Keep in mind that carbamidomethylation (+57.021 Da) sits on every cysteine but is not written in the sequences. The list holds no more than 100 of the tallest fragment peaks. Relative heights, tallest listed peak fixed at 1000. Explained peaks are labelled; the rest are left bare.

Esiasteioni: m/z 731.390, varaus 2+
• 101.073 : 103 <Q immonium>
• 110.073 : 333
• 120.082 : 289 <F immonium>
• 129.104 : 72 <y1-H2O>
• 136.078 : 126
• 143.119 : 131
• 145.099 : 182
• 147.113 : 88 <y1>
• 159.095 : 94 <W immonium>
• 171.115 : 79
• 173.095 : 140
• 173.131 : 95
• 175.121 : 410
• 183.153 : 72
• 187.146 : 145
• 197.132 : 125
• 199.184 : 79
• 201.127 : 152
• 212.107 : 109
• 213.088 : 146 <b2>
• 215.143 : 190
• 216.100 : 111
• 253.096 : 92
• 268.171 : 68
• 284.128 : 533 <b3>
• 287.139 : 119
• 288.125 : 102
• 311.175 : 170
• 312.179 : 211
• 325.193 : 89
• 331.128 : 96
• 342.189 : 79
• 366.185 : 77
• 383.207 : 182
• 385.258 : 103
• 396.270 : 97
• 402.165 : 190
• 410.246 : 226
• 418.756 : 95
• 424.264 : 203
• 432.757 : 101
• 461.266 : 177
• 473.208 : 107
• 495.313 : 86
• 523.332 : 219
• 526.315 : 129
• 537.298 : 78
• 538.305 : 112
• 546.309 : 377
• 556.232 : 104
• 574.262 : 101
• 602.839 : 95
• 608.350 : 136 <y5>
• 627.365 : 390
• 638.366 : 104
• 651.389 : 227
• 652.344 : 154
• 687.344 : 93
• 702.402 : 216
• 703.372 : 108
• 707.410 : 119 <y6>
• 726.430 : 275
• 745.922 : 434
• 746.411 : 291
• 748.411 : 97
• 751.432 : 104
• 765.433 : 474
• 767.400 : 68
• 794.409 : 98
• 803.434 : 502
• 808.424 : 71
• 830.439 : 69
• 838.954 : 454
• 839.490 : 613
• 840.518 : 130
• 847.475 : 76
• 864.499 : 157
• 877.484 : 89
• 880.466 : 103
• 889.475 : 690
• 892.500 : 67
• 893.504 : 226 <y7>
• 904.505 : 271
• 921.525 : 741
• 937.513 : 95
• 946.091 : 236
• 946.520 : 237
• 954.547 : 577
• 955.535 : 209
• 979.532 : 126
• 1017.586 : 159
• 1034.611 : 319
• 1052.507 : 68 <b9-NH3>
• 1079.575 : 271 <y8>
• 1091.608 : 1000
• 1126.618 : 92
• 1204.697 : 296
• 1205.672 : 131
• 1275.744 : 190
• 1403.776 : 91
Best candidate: DPAVWWVSQFVK
Confidence: very likely, 85%
Mods: none
Elemental formula: C72H100N16O17
Calculated mass: 1460.7452 Da
Share of listed intensity explained: 11%
Cleavages seen: 7 of 11
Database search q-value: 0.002
Protein: Alpha-(1,6)-fucosyltransferase (FUT8, Q9BYC5)
Residues: 322-333
Termini: one end was not made by the enzyme
Order not shown by the fragments: D1-P2, S8-V11

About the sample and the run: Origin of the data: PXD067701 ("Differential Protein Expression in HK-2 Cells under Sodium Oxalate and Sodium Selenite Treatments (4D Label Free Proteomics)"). The biological source of the sample is Homo sapiens. Experimental condition: strain: HK-2; material: cells; treatment: sodium oxalate. The digesting enzyme was trypsin. Fragment spectra were generated by HCD and measured on Q Exactive.